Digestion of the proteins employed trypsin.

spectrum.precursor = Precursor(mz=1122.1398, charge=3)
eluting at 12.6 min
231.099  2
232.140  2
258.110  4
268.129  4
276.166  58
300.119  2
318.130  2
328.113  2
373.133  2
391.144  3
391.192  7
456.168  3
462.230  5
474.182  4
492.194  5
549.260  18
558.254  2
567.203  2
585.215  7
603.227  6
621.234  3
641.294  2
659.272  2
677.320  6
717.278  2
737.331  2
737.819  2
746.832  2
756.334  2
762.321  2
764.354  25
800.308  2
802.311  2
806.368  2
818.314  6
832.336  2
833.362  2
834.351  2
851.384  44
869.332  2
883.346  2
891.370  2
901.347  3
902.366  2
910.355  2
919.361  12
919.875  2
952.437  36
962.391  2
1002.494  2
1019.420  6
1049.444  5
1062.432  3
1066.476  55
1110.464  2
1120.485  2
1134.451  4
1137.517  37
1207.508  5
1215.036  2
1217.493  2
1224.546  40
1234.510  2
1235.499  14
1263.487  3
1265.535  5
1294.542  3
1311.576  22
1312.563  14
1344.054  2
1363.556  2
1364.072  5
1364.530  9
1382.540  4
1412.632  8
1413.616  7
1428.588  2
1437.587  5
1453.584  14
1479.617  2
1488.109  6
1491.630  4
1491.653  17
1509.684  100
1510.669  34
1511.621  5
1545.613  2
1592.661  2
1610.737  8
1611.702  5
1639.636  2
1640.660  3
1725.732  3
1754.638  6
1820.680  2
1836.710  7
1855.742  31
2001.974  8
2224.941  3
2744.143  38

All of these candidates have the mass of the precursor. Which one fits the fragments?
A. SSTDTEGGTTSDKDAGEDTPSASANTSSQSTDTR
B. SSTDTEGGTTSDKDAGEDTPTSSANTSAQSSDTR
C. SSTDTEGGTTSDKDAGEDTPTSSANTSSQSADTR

Answer: C

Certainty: 0.99
Fragment ions: 231.099 (internal TE), 258.110 (b3-H2O), 276.166 (y2), 300.119 (internal TDT-H2O), 318.130 (internal TDT), 373.133 (b4-H2O), 391.144 (b4), 391.192 (y3), 462.230 (y4), 474.182 (b5-H2O), 492.194 (b5), 549.260 (y5), 558.254 (internal PTSSAN), 603.227 (b6-H2O), 621.234 (b6), 677.320 (y6), 717.278 (b8-H2O), 746.832 (y15-NH3++), 764.354 (y7), 818.314 (b9-H2O), 833.362 (y8-H2O), 834.351 (y8-NH3), 851.384 (y8), 869.332 (b18-NH3++), 919.361 (b10-H2O), 952.437 (y9), 1049.444 (y21++), 1062.432 (b22-NH3++), 1066.476 (y10), 1120.485 (y11-NH3), 1137.517 (y11), 1207.508 (y12-NH3), 1224.546 (y12), 1294.542 (y13-NH3), 1311.576 (y13), 1344.054 (y27++), 1364.072 (y28-NH3++), 1364.530 (b14-H2O), 1382.540 (b14), 1412.632 (y14), 1428.588 (y29-NH3++), 1453.584 (b15), 1491.653 (y15-H2O), 1509.684 (y15), 1610.737 (y16), 1639.636 (b17), 1725.732 (y17), 1855.742 (b19), 2744.143 (y28)